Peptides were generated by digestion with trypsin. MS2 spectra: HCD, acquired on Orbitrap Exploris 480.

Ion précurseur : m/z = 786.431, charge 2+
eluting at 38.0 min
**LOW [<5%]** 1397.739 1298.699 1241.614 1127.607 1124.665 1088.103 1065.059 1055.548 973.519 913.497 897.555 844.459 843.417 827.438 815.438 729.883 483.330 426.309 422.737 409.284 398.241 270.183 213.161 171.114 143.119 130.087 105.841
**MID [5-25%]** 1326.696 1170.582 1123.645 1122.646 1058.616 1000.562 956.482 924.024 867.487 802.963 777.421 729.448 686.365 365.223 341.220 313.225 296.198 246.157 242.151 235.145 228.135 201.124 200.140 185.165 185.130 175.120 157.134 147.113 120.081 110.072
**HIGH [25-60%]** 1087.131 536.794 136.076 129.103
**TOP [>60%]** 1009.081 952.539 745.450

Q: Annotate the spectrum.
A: [(175.120, "y1"), (246.157, "y2"), (729.448, "y6"), (844.459, "y7"), (422.737, "y7(2+)"), (973.519, "y8"), (536.794, "y9(2+)"), (686.365, "y12(2+)"), (729.883, "y13(2+)"), (201.124, "b2"), (843.417, "b8"), (1326.696, "b12"), (1397.739, "b13"), (827.438, "y7-NH3"), (956.482, "y8-NH3"), (1055.548, "y9-NH3"), (1170.582, "y10-NH3"), (1241.614, "y11-NH3"), (296.198, "b3-H2O"), (1298.699, "a12"), (777.421, "precursor-H2O(2+)")]

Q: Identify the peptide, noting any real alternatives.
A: LSLADVEDVVREAR (99%)
Probable co-eluting peptide: LAGVLGIEDPLRPEAPAVVTALR, 3+, precursor 786.46. Ions: b2 185.130, b3 242.151, b4 341.220, y9 897.555, y11 1123.645